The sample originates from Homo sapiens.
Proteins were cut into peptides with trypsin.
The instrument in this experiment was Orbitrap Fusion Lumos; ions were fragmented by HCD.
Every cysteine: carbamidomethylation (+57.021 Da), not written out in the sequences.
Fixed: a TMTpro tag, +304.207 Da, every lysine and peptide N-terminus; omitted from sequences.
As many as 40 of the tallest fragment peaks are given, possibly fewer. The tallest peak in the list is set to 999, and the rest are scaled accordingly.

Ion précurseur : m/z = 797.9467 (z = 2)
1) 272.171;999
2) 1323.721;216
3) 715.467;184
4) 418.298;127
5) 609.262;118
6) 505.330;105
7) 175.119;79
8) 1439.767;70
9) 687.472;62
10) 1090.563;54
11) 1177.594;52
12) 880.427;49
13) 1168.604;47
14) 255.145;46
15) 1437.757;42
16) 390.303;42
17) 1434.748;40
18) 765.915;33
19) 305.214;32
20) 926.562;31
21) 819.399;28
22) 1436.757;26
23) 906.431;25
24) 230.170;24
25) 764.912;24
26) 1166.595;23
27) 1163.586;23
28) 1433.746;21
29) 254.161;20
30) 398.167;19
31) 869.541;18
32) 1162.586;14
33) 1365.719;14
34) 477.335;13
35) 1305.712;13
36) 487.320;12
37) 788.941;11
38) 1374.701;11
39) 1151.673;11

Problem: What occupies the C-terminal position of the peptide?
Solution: Arginine (R)

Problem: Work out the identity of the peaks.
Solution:
mz,ion
175.119,y1
272.171,y2
880.427,y10
1090.563,y12
1177.594,y13
418.298,b1
505.330,b2
715.467,b4
869.541,b6
926.562,b7
1151.673,b10
1323.721,b12
254.161,y2-H2O
255.145,y2-NH3
487.320,b2-H2O
1305.712,b12-H2O
390.303,a1
477.335,a2
687.472,a4
788.941,precursor-H2O++
398.167,internal-PGAGD
305.214,tag ion

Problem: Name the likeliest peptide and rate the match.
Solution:
#1 LSPLPGGPGAGDPR (99%)

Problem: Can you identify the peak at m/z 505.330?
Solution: The ion b2 accounts for m/z 505.330: the first 2 residues (LS), charge 1+.

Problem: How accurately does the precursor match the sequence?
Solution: m/z calculated: 797.9472. Resulting error: -0.7 ppm.

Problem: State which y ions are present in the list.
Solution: y1, y2, y10, y12 and y13.

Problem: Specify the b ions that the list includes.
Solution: b1, b2, b4, b6, b7, b10 and b12.